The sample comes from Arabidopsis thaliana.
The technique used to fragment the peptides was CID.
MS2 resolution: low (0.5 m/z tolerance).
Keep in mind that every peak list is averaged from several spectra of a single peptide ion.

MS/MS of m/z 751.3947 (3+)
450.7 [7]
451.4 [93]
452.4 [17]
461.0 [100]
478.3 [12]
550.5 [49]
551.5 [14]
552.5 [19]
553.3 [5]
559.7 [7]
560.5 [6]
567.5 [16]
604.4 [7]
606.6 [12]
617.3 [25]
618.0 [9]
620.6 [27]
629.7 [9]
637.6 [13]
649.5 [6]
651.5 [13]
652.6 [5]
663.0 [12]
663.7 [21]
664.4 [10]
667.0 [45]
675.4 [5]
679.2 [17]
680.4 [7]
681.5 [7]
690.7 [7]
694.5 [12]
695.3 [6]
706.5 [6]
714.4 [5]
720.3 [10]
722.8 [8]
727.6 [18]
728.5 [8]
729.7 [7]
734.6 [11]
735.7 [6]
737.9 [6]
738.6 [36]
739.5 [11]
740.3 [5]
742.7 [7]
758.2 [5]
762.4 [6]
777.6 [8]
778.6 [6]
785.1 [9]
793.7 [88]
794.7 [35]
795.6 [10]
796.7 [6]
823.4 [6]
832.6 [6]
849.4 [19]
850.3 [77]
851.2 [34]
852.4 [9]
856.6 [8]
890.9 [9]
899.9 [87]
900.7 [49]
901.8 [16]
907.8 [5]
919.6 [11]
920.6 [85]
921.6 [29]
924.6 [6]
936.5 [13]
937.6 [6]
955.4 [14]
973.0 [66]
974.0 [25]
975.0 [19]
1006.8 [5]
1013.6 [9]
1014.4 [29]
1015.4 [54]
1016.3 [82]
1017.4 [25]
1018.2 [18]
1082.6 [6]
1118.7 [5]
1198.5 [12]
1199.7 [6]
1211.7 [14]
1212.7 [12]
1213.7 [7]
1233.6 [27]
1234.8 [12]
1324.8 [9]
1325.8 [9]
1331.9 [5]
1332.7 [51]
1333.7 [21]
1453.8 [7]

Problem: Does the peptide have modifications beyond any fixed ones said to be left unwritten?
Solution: Yes, specifically an iTRAQ 8-plex tag on the N-terminus and an iTRAQ 8-plex tag on K14.

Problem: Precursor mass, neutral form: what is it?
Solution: 2251.162 Da, which is the difference m/z − 1.00728 multiplied by 3.

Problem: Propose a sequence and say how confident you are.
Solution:
* (+304.21)-TSAEYVYDVPEGWK(+304.21), 0.99

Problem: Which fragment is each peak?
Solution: 451.4 is y1; 637.6 is y2; 694.5 is y3; 823.4 is y4; 920.6 is y5; 461.0 is y5²⁺; 649.5 is y8²⁺; 856.6 is b5; 955.4 is b6; 1118.7 is b7; 1233.6 is b8; 617.3 is b8²⁺; 1332.7 is b9; 667.0 is b9²⁺; 675.4 is b4-H2O; 706.5 is b10-H2O²⁺; 452.4 is y1 13C; 921.6 is y5 13C; 1234.8 is b8 13C; 1333.7 is b9 13C

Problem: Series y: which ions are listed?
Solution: y1, y2, y3, y4, y5 and y8.

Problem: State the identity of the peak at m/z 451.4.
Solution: m/z 451.4 represents y1, namely the last residue (K), charge 1+.

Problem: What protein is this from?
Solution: Thylakoid lumenal 19 kDa protein, chloroplastic (At3g63540, P82658), residues 82 to 95.